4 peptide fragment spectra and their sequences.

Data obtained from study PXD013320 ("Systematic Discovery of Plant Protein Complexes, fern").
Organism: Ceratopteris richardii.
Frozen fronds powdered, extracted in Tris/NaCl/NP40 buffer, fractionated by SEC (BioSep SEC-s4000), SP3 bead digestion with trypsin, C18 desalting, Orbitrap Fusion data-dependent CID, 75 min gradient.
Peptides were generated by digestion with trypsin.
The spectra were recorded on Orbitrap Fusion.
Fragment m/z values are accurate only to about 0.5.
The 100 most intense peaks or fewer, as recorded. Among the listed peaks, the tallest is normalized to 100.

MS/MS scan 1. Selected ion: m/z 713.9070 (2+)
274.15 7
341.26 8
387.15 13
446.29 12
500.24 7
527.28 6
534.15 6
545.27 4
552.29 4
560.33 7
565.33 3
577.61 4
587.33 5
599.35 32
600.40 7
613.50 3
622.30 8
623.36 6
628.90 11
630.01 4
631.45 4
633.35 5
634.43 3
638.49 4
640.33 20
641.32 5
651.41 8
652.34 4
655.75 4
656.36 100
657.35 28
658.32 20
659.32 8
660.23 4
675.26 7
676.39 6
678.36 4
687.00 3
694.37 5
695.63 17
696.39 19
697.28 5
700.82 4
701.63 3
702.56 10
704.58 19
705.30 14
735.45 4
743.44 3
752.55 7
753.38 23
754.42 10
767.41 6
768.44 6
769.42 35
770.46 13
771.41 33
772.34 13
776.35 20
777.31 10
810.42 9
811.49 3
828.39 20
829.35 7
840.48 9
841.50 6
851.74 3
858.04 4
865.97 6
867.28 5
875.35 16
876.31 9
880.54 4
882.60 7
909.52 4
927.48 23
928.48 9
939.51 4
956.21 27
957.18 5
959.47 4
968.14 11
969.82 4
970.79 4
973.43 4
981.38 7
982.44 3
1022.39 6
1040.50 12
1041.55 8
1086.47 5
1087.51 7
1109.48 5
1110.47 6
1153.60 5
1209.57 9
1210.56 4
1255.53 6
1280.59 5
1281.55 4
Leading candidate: SWIISALGPNAVAK, probability 99%
Ions assigned: 274.15 is b2, 387.15 is b3, 500.24 is b4, 587.33 is b5, 599.35 is y6, 600.40 is y6 M+1, 640.33 is b6-H2O, 656.36 is y7, 657.35 is y7 M+1, 658.32 is b6, 659.32 is b6 M+1, 743.44 is a7, 753.38 is b7-H2O, 754.42 is b7-H2O M+1, 769.42 is y8, 770.46 is y8 M+1, 771.41 is b7, 772.34 is b7 M+1, 810.42 is b8-H2O, 811.49 is b8-H2O M+1, 828.39 is b8, 829.35 is b8 M+1, 840.48 is y9, 841.50 is y9 M+1, 909.52 is y10-H2O, 927.48 is y10, 928.48 is y10 M+1, 1040.50 is y11, 1041.55 is y11 M+1, 1110.47 is b11, 1153.60 is y12, 1209.57 is b12, 1210.56 is b12 M+1, 1280.59 is b13, 1281.55 is b13 M+1

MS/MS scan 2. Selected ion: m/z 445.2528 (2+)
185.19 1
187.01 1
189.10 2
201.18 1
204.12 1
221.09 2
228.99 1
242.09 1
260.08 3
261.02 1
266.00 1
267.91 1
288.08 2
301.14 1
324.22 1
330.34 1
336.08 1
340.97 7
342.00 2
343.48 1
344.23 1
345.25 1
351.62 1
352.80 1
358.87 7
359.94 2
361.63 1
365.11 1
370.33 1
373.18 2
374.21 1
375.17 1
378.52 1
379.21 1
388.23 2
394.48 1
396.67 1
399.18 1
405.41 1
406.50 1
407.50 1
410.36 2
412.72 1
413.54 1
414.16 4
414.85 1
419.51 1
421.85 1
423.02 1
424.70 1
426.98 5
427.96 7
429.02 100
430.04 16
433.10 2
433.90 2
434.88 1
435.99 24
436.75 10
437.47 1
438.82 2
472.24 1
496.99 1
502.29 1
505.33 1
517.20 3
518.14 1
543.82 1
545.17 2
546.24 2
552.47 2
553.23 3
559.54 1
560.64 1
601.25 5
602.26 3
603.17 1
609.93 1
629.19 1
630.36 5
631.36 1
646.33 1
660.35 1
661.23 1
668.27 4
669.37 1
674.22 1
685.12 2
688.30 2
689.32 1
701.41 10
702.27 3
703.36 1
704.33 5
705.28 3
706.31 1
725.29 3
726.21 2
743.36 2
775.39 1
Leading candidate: TSAIEQIK, probability 99%
Ions assigned: 373.18 is b4, 435.99 is parent-H2O 2+, 517.20 is y4, 518.14 is y4 M+1, 701.41 is y6, 702.27 is y6 M+1, 725.29 is b7-H2O, 726.21 is b7-H2O M+1

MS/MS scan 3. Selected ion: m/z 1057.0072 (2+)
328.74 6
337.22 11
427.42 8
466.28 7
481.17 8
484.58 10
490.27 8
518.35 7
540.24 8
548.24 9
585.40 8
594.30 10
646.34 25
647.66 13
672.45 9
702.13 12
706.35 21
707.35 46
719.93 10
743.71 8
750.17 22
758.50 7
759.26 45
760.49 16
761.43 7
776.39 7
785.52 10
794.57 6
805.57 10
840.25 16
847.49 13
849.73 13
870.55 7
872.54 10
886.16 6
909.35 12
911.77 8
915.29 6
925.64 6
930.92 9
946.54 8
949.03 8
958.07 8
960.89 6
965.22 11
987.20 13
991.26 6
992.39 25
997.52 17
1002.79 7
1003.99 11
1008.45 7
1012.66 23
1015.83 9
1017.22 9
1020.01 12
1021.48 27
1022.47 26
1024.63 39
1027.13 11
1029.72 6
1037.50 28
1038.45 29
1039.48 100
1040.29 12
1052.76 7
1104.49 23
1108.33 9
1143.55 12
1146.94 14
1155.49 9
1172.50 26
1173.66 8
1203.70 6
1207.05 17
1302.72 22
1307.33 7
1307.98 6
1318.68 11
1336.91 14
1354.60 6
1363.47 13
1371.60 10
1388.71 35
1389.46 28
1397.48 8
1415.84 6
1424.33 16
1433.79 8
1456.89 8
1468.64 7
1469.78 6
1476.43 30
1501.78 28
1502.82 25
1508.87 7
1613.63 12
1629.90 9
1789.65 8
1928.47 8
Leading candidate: EPQEQLSENDALIQDQQK, probability 99%
Ions assigned: 337.22 is b3-H2O, 466.28 is b4-H2O, 518.35 is y4, 594.30 is b5-H2O, 646.34 is y5, 707.35 is b6-H2O, 759.26 is y6, 872.54 is y7, 925.64 is y8-H2O, 1037.50 is b9-H2O, 1038.45 is b9-NH3, 1172.50 is y10, 1173.66 is y10 M+1, 1354.60 is b12, 1388.71 is y12, 1501.78 is y13, 1502.82 is y13 M+1, 1629.90 is y14

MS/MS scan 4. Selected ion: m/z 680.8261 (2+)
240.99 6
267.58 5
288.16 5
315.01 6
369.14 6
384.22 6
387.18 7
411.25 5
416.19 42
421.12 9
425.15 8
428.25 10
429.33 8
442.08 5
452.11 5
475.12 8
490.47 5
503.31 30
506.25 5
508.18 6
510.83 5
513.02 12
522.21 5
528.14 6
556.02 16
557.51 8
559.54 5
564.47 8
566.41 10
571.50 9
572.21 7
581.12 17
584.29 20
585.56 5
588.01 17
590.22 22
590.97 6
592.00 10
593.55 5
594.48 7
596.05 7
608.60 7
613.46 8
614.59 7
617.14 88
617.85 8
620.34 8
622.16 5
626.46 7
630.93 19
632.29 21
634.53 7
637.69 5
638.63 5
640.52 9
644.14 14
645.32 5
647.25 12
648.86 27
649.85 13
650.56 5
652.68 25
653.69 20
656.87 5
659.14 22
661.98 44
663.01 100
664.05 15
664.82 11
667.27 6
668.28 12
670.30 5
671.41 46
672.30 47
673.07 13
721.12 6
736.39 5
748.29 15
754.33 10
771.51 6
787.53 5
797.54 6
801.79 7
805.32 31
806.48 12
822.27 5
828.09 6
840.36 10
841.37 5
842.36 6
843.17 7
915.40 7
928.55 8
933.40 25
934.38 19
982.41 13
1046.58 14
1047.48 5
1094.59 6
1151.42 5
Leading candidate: ANELQGASSSPSGR, probability 99%
Ions assigned: 315.01 is b3, 411.25 is b4-NH3, 416.19 is y4, 428.25 is b4, 503.31 is y5, 528.14 is a5, 572.21 is y6-H2O, 590.22 is y6, 667.27 is b7-NH3, 671.41 is parent-H2O 2+, 748.29 is y8, 754.33 is b8-NH3, 805.32 is y9, 806.48 is y9 M+1, 840.36 is b9-H2O, 915.40 is y10-H2O, 933.40 is y10, 934.38 is y10 M+1, 1046.58 is y11, 1047.48 is y11 M+1